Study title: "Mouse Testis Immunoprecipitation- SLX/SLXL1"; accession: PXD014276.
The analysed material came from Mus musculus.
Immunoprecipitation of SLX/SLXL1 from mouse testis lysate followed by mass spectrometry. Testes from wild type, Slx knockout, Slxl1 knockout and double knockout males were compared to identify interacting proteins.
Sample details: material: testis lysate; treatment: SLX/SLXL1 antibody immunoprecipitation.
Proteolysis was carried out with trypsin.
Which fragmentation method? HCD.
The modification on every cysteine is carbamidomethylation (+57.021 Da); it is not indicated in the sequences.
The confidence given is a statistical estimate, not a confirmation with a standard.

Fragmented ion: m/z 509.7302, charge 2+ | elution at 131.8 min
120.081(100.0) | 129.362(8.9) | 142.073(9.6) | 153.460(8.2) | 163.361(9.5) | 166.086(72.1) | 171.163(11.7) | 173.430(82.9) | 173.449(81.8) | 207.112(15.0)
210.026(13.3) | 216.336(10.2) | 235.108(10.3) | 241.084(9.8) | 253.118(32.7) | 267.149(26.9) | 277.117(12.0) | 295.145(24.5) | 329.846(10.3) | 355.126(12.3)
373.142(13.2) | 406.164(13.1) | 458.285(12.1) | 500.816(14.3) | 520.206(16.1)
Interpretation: FFEENVSF
Confidence in the match: 90%
Monoisotopic mass: 1017.4444 Da
Error: +1.5 ppm
Stretches of unproven order: E3-V6
Fragment matches:
120.081,immonium F
166.086,y1
235.108,y2-18
253.118,y2
267.149,a2
277.117,int. FE
295.145,b2
406.164,int. FEE
520.206,int. FEEN